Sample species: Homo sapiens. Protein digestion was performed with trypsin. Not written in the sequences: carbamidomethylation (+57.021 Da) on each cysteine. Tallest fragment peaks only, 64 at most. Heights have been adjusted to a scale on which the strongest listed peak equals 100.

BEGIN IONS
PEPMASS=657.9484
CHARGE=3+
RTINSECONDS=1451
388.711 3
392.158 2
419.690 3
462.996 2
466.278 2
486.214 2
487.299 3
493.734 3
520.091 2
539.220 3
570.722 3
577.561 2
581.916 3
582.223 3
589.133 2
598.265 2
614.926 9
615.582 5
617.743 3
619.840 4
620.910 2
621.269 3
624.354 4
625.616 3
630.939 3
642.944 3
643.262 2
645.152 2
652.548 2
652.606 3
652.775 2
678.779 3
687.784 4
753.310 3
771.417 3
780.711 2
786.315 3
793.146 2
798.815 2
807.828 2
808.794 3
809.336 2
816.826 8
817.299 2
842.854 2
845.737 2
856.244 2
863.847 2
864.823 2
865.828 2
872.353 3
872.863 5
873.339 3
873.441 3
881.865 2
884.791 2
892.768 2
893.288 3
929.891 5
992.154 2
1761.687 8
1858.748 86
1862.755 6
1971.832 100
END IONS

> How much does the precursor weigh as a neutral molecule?
1970.823 Da = 3 × (m/z − 1.00728).

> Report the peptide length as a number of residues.
The peptide has 15 residues.

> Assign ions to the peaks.
y4 = 487.299 | y5 +H = 624.354 | y6 +F = 771.417 | y10^2+ = 687.784 | y12^2+ +EE = 816.826 | y13 +E = 1761.687 | y14 +P = 1858.748 | y14^2+ = 929.891 | b5 = 598.265 | b13^2+ = 864.823 | y9-H2O^2+ = 643.262 | y10-H2O^2+ = 678.779 | y12-H2O^2+ = 807.828 | y13-H2O^2+ = 872.353 | p = 1971.832

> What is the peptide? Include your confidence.
LPEEEAECY(ph)FHSRPK
ID confidence: confident
Next best: n/a